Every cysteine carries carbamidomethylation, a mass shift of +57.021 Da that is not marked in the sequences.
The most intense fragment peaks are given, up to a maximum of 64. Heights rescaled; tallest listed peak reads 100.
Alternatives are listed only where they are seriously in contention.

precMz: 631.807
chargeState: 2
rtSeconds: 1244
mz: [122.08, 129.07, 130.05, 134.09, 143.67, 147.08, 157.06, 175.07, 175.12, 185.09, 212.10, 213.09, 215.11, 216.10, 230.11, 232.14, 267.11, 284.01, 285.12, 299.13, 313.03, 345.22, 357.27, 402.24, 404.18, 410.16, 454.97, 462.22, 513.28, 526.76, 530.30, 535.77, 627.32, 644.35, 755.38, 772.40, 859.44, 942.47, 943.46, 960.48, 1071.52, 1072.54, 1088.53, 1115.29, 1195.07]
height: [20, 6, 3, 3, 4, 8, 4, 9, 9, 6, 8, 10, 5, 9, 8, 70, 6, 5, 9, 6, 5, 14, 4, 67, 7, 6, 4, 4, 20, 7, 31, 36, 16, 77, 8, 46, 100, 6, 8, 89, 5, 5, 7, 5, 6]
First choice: SSQTSQNQGLGR (99%)
Theoretical neutral mass: 1261.6011 Da
Intensity explained: 85%
Bonds covered: 10 of 11
Protein: DNA-directed RNA polymerase II subunit GRINL1A (POLR2M, P0CAP2)
Neutral mass: 1261.599 Da
Order not fixed by the main ion series: none
Fragment annotation:
a2	147.08
b2-H2O	157.06
b2	175.07
y1	175.12
QT-H2O internal	212.10
y2-NH3	215.11
SQ internal	216.10
QT internal	230.11
y2	232.14
b3-H2O	285.12
y3	345.22
y4	402.24
b4	404.18
y5-NH3	513.28
y5	530.30
y10-H2O²⁺	535.77
y6-NH3	627.32
y6	644.35
y7-NH3	755.38
y7	772.40
y8	859.44
y9-H2O	942.47
y9-NH3	943.46
y9	960.48
y10-NH3	1071.52
y10	1088.53

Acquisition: Species sampled: Homo sapiens. The protease here was trypsin. Ions fragmented via HCD.